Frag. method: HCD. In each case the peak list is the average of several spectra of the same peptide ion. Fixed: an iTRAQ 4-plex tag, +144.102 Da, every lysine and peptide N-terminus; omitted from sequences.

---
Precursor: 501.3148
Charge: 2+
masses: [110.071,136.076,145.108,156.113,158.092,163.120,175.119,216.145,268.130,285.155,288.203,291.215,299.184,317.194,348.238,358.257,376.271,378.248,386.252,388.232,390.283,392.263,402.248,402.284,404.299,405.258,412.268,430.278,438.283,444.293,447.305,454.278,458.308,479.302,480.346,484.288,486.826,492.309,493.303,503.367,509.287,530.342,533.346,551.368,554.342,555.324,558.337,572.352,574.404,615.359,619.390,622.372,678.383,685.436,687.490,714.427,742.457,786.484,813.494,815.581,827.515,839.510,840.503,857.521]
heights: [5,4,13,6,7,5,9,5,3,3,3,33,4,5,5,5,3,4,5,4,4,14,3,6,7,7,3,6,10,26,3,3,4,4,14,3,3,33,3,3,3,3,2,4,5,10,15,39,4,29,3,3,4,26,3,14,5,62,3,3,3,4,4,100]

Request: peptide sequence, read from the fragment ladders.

Precursor (2+) at m/z 501.3148: neutral mass 1000.615 Da.

y ions in order from the C-terminus, measured from water plus a proton (19.018):
y1 175.119: +156.101 = R
y2 288.203: +113.084 = L/I
y ion 444.293: +156.090 = a mass that would fit R, or G + V
y ion 572.352: +128.059 = Q
y ion 685.436: +113.084 = L/I
y ion 786.484: +101.048 = T
What remains between the final y ion and the whole peptide (MH+)? 215.14 = A with the terminal +144.10

b series from the N-terminal end, starting value H+ (1.007):
b1 216.145: +215.138 = A with the terminal +144.10
b2 317.194: +101.049 = T
b3 430.278: +113.084 = L/I
b4 558.337: +128.059 = Q
b5 615.359: +57.022 = G
b6 714.427: +99.068 = V
b7 827.515: +113.088 = L/I
From the last b ion up to MH+ less water: 156.10 = R

The peptide matched here is ATIQGVLR; its mass is calculated as 1000.615 Da. The steps do not tell L from I, so the letters chosen there are not shown by the ladders.

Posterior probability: 99%
Peak labels: 145.11 [cleaved tag]; 158.09 [y_1-NH3]; 175.12 [y_1]; 216.15 [b_1]; 285.16 [QGV internal]; 288.20 [y_2]; 299.18 [b_2-H2O]; 317.19 [b_2]; 402.28 [a_3]; 412.27 [b_3-H2O]; 430.28 [b_3]; 444.29 [y_4]; 492.31 [parent-H2O^2+]; 530.34 [a_4]; 555.32 [y_5-NH3]; 558.34 [b_4]; 572.35 [y_5]; 615.36 [b_5]; 685.44 [y_6]; 714.43 [b_6]; 786.48 [y_7]; 827.52 [b_7]